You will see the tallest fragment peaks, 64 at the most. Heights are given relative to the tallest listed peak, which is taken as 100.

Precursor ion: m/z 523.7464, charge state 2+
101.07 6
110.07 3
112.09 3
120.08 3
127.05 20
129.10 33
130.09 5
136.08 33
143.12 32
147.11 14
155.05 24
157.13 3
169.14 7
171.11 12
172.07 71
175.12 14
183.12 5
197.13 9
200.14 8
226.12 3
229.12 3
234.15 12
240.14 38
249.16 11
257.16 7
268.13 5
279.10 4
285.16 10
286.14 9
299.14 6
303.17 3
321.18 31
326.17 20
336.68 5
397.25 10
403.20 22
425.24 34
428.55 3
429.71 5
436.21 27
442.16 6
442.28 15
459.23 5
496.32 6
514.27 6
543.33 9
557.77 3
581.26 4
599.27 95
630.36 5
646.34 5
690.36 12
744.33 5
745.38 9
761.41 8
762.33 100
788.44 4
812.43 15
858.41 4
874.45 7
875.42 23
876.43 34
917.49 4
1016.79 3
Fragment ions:
mz,ion
147.11,y1 +K
234.15,y2 +S
321.18,y3 +S
436.21,y4 +D
599.27,y5 +Y
762.33,y6 +Y
875.42,y7 +I
172.07,b2 +GN
285.16,b3 +I
129.10,y1-H2O
130.09,y1-NH3
303.17,y3-H2O
581.26,y5-H2O
744.33,y6-H2O
155.05,b2-NH3
268.13,b3-NH3
257.16,a3
279.10,internal-YD
442.16,internal-YYD
136.08,Y immonium
First choice: GNIYYDSSK
Confidence in the match: firm
Calculated monoisotopic mass: 1045.4716 Da
Error: +6.3 ppm
Cleavages seen: 7 of 8
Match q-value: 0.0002
Precursor neutral mass: 1045.478 Da
Order not shown by the fragments: G1-N2
Looks chimeric with: AVDAM(+15.99)TPIGR (2+, m/z 523.77): b2 171.11, y1 175.12, b3 286.14, y4 442.28, y5 543.33, y6 690.36, y7 761.41, y8 876.43

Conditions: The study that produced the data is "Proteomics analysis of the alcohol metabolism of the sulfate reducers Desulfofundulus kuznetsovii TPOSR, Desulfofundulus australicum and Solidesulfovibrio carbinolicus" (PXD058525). Cleavage enzyme: trypsin. Setup: Orbitrap Exploris 480, HCD.